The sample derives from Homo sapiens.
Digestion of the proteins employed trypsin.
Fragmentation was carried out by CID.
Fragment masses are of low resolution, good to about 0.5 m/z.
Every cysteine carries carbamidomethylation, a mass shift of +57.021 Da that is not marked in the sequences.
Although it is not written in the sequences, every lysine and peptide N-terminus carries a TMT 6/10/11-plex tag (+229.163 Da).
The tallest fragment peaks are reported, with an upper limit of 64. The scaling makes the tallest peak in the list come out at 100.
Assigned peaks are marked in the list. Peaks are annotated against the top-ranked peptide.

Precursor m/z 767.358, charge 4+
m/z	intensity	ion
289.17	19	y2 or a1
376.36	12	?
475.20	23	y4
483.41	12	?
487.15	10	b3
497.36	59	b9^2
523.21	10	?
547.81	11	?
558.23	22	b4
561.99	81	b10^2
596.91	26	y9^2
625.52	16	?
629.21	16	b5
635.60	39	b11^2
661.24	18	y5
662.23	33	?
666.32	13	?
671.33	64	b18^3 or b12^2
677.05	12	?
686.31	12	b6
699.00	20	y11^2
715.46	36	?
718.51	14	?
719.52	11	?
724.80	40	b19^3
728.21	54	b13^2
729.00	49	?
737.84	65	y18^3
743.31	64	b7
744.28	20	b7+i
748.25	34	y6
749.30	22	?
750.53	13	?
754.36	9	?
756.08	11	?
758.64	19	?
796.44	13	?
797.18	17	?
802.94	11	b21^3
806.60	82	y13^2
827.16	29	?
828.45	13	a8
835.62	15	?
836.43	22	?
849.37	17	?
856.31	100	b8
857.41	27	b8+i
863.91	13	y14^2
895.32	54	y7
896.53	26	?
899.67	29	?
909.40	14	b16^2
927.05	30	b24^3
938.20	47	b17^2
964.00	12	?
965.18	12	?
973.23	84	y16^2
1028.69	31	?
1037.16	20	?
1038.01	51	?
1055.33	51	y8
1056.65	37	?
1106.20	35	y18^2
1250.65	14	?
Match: SVAAAGGLHEFADSQFGHCFSWGENR 99%
PTMs: only the fixed ones; Molecular formula: C132[13C]4H193N38[15N]O41S; Theoretical neutral mass: 3065.4041 Da; Intensity explained: 66%; Bonds covered: 20 of 25; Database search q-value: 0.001; Protein: Acetyl-CoA carboxylase 1 (ACACA, Q13085); Protein's organism: Homo sapiens; Termini: one end was not made by the enzyme